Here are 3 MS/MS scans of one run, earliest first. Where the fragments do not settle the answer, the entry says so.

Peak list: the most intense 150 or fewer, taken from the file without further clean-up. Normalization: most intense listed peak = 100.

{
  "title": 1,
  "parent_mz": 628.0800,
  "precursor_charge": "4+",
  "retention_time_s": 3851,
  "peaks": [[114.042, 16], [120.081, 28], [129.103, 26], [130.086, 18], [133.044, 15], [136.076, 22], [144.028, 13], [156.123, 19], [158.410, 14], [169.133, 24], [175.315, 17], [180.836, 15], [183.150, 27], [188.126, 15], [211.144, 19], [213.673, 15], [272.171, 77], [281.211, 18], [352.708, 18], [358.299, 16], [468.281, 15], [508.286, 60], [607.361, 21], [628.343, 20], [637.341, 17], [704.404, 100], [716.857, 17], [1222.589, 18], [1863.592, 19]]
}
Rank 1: WLHFYEM[+15.9949]KAPLVC[+57.0215]LPVFVSR with an M+1 precursor - more likely than not or W[+15.9949]LHFYEMKAPLVC[+57.0215]LPVFVSR with an M+1 precursor - less likely
The peaks do not settle the modification site.
Fragment matches, assuming the first: [(120.081, "immonium F"), (133.044, "immonium C(cam)"), (136.076, "immonium Y"), (183.150, "internal PL-CO"), (211.144, "internal PL"), (272.171, "a2"), (352.708, "y6++"), (508.286, "y4"), (607.361, "y5"), (704.404, "y6"), (716.857, "b11++"), (1222.589, "b9")]

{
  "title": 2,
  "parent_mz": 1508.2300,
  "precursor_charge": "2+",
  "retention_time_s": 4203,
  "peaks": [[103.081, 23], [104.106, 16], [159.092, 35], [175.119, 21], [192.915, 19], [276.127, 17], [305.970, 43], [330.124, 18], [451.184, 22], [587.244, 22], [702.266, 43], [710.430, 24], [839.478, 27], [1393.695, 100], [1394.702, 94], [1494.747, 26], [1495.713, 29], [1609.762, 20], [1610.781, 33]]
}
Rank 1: DVDWGEVDYLIVDTPPGTSDEHLSVVR with an M+2 precursor - highly likely
Fragment matches: [(159.092, "immonium W"), (175.119, "y1"), (330.124, "b3"), (702.266, "b6"), (710.430, "y6"), (839.478, "y7"), (1393.695, "y13"), (1394.702, "y13 isotope"), (1494.747, "y14"), (1609.762, "y15")]

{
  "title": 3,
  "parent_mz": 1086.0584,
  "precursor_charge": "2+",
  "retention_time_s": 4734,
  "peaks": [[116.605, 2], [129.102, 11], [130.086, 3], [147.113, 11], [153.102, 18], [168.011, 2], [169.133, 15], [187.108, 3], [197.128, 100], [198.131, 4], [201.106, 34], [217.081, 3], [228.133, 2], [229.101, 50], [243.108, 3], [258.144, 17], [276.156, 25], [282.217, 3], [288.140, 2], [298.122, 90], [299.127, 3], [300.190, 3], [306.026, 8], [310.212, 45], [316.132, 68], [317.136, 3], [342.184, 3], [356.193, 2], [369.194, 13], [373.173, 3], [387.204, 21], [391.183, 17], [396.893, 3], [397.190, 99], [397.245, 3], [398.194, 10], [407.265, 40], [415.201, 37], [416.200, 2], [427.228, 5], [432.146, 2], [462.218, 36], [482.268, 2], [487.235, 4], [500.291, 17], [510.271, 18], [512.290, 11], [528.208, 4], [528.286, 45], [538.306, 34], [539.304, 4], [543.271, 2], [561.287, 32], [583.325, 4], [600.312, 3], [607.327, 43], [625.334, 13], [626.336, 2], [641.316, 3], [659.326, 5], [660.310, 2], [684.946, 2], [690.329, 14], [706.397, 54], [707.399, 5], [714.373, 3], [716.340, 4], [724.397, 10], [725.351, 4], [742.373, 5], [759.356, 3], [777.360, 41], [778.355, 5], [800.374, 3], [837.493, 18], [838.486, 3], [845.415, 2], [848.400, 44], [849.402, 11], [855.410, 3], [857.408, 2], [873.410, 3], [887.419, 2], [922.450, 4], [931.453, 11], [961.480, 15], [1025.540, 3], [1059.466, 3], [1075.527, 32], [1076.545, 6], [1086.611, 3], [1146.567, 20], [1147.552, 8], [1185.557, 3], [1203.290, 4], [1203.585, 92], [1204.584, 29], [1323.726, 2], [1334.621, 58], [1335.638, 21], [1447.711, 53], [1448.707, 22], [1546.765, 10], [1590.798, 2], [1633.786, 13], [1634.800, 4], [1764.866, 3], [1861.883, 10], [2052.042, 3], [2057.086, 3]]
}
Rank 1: [+26.0157]-LGIPMSVLMGANIASEVADEK - highly likely
Fragment matches: [(129.102, "y1-H2O"), (130.086, "y1-NH3"), (147.113, "y1"), (169.133, "a2"), (187.108, "internal SV"), (197.128, "b2"), (198.131, "b2 isotope"), (201.106, "internal PM-CO"), (217.081, "internal SE"), (228.133, "internal NI"), (229.101, "internal PM"), (243.108, "internal GAN"), (258.144, "y2-H2O"), (276.156, "y2"), (282.217, "a3"), (298.122, "internal PMS-H2O"), (299.127, "internal PMS-H2O isotope"), (300.190, "internal SVL"), (310.212, "b3"), (316.132, "internal PMS"), (317.136, "internal PMS isotope"), (342.184, "internal IPM"), (356.193, "internal GANI"), (373.173, "y3-H2O"), (391.183, "y3"), (407.265, "b4"), (415.201, "internal PMSV"), (462.218, "y4"), (528.286, "internal PMSVL"), (538.306, "b5"), (543.271, "y5-H2O"), (561.287, "y5"), (607.327, "b6-H2O"), (625.334, "b6"), (626.336, "b6 isotope"), (659.326, "internal PMSVLM"), (690.329, "y6"), (706.397, "b7-H2O"), (707.399, "b7-H2O isotope"), (724.397, "b7"), (759.356, "y7-H2O"), (777.360, "y7"), (837.493, "b8"), (848.400, "y8"), (849.402, "y8 isotope"), (922.450, "y18-H2O++"), (931.453, "y18++"), (961.480, "y9"), (1025.540, "b10"), (1075.527, "y10"), (1146.567, "y11"), (1185.557, "y12-H2O"), (1203.585, "y12"), (1204.584, "y12 isotope"), (1323.726, "b13"), (1334.621, "y13"), (1447.711, "y14"), (1448.707, "y14 isotope"), (1546.765, "y15"), (1633.786, "y16"), (1634.800, "y16 isotope"), (1764.866, "y17"), (1861.883, "y18")]

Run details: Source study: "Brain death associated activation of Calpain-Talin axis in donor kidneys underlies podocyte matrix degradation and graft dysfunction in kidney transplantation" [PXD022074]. The material is from Homo sapiens. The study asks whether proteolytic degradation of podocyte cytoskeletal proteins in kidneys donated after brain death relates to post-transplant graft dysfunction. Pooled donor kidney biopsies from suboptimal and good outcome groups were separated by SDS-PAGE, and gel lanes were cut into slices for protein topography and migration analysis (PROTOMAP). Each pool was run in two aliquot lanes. The digesting enzyme was trypsin. Spectra were acquired on Q Exactive HF.